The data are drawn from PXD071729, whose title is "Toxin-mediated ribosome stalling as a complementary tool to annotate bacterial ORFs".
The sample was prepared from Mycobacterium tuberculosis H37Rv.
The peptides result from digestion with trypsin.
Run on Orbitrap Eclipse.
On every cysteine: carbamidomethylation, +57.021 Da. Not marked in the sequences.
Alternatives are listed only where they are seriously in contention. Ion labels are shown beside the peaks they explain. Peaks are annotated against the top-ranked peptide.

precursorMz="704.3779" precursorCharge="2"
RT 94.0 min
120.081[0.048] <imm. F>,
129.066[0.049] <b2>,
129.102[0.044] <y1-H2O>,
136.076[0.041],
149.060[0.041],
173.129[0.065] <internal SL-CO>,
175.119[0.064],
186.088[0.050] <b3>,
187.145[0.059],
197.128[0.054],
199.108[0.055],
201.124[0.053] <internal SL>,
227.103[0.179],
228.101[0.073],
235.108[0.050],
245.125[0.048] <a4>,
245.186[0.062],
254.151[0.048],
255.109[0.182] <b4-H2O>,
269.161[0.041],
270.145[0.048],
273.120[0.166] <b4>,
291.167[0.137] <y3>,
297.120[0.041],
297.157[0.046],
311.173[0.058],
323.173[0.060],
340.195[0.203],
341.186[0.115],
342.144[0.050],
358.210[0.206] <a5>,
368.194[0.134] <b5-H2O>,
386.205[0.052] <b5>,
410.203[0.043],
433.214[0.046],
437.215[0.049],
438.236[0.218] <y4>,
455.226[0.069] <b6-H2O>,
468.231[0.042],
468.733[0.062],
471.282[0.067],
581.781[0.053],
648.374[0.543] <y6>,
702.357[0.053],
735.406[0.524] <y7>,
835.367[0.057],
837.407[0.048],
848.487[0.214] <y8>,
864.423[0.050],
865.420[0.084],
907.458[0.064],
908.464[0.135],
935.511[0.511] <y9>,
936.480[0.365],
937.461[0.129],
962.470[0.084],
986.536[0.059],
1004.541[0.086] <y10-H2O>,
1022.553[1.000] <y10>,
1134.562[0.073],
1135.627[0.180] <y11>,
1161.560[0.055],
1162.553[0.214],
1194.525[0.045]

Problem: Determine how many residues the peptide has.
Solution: A total of 15 residues.

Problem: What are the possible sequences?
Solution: AGGSLSSLSPLFGSK (confidence 99%)

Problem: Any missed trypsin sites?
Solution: The peptide contains none.

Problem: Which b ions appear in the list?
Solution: b2, b3, b4 and b5.

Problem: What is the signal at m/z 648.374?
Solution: The peak at m/z 648.374 is y6: the last 6 residues (PLFGSK), charge 1+.

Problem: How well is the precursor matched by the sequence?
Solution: Calculation gives m/z 704.3775, hence an error of +0.5 ppm.